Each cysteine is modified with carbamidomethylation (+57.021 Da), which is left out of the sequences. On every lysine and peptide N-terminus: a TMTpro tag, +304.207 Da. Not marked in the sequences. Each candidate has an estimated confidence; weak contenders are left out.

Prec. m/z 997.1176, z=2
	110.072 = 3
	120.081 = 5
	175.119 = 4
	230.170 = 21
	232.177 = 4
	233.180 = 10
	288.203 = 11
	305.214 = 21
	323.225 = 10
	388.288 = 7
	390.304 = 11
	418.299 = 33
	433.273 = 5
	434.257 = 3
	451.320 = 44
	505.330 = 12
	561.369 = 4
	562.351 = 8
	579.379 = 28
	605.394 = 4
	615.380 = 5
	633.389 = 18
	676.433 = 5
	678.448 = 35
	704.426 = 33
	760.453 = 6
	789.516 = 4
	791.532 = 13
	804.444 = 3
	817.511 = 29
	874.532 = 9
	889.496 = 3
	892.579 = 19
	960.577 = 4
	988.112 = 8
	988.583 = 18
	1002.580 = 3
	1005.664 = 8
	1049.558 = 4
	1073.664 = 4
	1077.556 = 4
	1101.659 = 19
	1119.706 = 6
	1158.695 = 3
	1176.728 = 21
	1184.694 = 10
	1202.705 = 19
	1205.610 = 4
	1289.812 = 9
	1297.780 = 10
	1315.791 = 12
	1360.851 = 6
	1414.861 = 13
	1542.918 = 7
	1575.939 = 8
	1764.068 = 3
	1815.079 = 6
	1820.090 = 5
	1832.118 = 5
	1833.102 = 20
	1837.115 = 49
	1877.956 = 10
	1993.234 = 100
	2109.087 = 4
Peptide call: LSQALGNLTIVQK
Confidence in the match: confident
Molecular formula: C77[13C]14H159N19[15N]4O25
Calculated monoisotopic mass: 1992.2229 Da
Mass error: -1.1 ppm
Taxon: Python bivittatus
Order not fixed by the main ion series: none
Ion assignments:
  305.214 intact tag
  390.304 a1+
  418.299 b1+
  451.320 y1+
  505.330 b2+
  561.369 y2-H2O+
  562.351 y2-NH3+
  579.379 y2+
  605.394 a3+
  615.380 b3-H2O+
  633.389 b3+
  676.433 a4+
  678.448 y3+
  704.426 b4+
  789.516 a5+
  791.532 y4+
  817.511 b5+
  874.532 b6+
  892.579 y5+
  960.577 a7+
  988.112 precursor-H2O++
  988.583 b7+
  1005.664 y6+
  1073.664 a8+
  1101.659 b8+
  1119.706 y7+
  1176.728 y8+
  1184.694 b9-H2O+
  1202.705 b9+
  1289.812 y9+
  1297.780 b10-H2O+
  1315.791 b10+
  1360.851 y10+
  1414.861 b11+
  1542.918 b12+
  1575.939 y12+
  1993.234 precursor+

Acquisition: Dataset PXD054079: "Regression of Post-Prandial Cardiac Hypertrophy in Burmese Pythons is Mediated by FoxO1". Biological source: Python bivittatus. Experimental condition: material: heart ventricle tissue; mixed: pooled feeding timepoints (TMT multiplex). Proteins were cut into peptides with trypsin. Spectra were acquired on Q Exactive HF-X. These are deconvoluted peaks, so an ion of higher charge, the precursor included, can appear at its 1+ m/z.